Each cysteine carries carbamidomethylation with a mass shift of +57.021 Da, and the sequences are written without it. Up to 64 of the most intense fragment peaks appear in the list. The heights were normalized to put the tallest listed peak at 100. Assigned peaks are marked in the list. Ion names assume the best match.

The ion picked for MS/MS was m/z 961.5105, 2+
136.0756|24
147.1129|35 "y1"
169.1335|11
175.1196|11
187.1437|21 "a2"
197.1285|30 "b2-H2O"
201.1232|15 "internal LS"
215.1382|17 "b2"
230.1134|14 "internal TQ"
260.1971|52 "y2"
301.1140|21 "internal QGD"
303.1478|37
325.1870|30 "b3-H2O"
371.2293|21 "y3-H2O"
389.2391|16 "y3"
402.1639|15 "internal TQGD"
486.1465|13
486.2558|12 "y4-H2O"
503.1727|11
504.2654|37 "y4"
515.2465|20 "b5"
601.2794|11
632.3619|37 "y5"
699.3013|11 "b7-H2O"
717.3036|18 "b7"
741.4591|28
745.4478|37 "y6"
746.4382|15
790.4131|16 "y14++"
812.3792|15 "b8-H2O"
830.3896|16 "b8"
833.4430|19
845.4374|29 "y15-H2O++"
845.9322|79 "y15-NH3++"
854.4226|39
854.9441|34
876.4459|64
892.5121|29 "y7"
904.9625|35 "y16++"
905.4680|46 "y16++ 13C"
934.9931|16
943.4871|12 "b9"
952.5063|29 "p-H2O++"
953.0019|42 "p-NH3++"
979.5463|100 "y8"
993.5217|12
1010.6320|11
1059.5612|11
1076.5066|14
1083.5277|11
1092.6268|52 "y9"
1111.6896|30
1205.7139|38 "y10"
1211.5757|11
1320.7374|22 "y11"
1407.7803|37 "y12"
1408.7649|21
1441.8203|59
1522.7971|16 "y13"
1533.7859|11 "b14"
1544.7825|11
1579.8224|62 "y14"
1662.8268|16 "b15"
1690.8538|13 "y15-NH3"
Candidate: LTQGDSDLLSFLKDEIK (very strong, 99%)
Modified residues: none | Chemical formula: C85H140N20O30 | Monoisotopic mass: 1921.0044 Da | Cleavages seen: 16 of 16 | Species: Nematostella vectensis | Precursor neutral mass: 1921.006 Da | Order not shown by the fragments: none

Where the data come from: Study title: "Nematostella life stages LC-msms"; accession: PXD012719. Sample species: Nematostella vectensis. Proteins were proteolysed with trypsin. Precursors were fragmented using HCD; instrument: Q Exactive.